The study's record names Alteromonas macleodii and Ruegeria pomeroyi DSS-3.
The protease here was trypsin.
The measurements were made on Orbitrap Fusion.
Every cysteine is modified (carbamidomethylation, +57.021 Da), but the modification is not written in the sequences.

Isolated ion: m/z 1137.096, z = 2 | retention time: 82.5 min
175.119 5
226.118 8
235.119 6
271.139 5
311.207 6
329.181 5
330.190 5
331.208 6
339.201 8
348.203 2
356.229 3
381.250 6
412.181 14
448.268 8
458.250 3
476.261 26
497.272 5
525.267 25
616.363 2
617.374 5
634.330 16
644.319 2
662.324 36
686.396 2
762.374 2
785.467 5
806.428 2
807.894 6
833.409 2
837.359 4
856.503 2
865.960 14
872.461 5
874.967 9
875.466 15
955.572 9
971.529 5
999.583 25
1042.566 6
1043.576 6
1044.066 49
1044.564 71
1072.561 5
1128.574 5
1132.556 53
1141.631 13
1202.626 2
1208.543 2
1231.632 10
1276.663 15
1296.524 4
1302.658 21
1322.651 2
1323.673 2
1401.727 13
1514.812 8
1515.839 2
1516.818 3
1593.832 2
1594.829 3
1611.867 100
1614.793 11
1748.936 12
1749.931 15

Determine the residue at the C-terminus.
Arginine (R).

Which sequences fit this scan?
ADPAGIHPIVAVPTTAGTGSEVGR [high, 99%]

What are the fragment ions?
175.119	y1
226.118	int PAG
235.119	int HP
331.208	y3
339.201	int PAGI
348.203	int IHP
381.250	int PIVA
412.181	b5
476.261	int PAGIH
497.272	a6
525.267	b6
634.330	a7
644.319	b7-H2O
662.324	b7
762.374	y8
833.409	y9
865.960	y18-H2O++
872.461	b9
874.967	y18++
875.466	y18++ M+1
971.529	b10
1042.566	b11
1043.576	b11 M+1
1044.066	y22++
1044.564	y22++ M+1
1128.574	parent-NH3++
1132.556	y12
1141.631	b12
1231.632	y13
1302.658	y14
1401.727	y15
1514.812	y16
1594.829	y17-NH3
1611.867	y17
1748.936	y18
1749.931	y18 M+1

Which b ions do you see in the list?
b5, b6, b7, b9, b10, b11 and b12.

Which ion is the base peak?
m/z 1611.867 is y17: the last 17 residues (PIVAVPTTAGTGSEVGR), charge 1+.